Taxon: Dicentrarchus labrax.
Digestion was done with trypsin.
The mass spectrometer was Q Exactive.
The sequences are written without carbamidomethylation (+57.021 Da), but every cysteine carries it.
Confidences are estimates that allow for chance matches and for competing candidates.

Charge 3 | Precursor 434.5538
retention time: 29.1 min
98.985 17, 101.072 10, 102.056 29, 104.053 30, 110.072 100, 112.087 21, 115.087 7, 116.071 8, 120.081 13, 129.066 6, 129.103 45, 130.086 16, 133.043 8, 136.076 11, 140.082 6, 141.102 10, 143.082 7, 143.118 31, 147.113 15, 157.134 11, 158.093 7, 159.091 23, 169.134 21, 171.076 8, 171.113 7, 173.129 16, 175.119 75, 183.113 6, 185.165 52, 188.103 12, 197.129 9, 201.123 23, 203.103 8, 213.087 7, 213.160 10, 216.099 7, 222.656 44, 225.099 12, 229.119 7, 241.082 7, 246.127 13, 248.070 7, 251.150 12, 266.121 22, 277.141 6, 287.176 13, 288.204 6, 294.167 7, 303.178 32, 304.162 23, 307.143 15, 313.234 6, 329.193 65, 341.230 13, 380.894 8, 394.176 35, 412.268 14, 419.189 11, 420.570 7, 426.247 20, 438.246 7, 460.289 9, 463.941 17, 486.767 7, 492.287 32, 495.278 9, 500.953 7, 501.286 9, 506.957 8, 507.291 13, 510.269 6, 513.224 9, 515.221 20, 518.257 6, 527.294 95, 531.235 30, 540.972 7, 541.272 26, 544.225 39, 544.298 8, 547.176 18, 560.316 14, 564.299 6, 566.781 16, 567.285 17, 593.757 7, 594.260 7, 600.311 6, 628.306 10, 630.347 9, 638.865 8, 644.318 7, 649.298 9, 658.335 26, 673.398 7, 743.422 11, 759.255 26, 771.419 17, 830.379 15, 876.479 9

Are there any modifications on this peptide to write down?
Nope.

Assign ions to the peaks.
imm(H) = 110.072, b_5 = 527.294, y_1-H2O = 129.103, y_3 = 394.176, y_4 = 531.235, imm(M) = 104.053, b_6 = 658.335, y_4^2 = 266.121, imm(R-NH3) = 112.087, b_7 = 771.419, y_1-NH3 = 130.086, y_2 = 307.143, y_1 = 147.113, b_4 = 412.268, b_3 = 341.230, a_7 = 743.422, y_4-H2O = 513.224, imm(C(cam)) = 133.043, y_5 = 644.318, a_3 = 313.234, b_5-NH3 = 510.269

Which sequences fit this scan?
#1 RAIADMLHSCK, probability 99%

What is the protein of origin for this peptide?
Talin 1 (A0A8C4IDA6), residues 2234 to 2244 (other genes whose proteins hold it: 9).

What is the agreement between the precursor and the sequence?
With a calculated m/z of 434.5533, the error comes to +1.2 ppm.

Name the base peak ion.
The peak at m/z 110.072 is the ion imm(H), which here means the immonium ion of histidine.